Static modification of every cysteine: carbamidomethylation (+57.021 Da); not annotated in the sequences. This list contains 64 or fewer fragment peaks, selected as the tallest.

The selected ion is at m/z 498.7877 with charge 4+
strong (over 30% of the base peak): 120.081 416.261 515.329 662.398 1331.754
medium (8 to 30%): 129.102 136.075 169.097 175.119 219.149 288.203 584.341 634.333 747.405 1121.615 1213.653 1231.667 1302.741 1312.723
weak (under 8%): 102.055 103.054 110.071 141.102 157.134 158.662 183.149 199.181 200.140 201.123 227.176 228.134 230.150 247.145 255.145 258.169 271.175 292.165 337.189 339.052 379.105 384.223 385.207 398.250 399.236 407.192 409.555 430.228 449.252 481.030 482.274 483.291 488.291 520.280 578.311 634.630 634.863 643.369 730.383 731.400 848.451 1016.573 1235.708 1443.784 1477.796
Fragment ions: 175.119 y1 +R | 288.203 y2 +L | 416.261 y3 +Q | 515.329 y4 +V | 258.169 y4²⁺ | 662.398 y5 +F | 292.165 b2 +YK | 407.192 b3 +D | 520.280 b4 +I | 747.405 b6 +NI | 848.451 b7 +T | 1231.667 b11 | 1477.796 b13 +VF | 271.175 y2-NH3 | 398.250 y3-H2O | 399.236 y3-NH3 | 730.383 b6-NH3 | 1213.653 b11-H2O | 1312.723 b12-H2O | 141.102 internal PA-CO | 169.097 internal PA | 200.140 internal IN-CO | 219.149 internal VF-CO | 228.134 internal IN | 230.150 internal TK | 247.145 internal VF | 384.223 internal KPAS | 120.081 Imm-F | 136.075 Imm-Y
Best match: YKDINITKPASVFVQLR
Confidence: 98%
Close rivals: none close
Mods: none
Calculated monoisotopic mass: 1991.1204 Da
Precursor error: +0.7 ppm
Bonds covered: 11 of 16
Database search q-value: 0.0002
Source protein: Nuclear factor NF-kappa-B p105 subunit (NFKB1, P19838)
Residues: 318-334
Neutral mass: 1991.122 Da
Order not shown by the fragments: Y1-K2, N5-I6, K8-S11

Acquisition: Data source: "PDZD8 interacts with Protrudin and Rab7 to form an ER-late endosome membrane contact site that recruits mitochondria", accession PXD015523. The specimen is from Homo sapiens. Sample conditions: strain: HCT116; material: cells; treatment: DSP crosslinking; extract: immunoprecipitation, on-bead tryptic digest. Proteolysis was carried out with trypsin. Source instrument: Q Exactive Plus. Charge deconvolution was applied to those fragments whose charge was readable.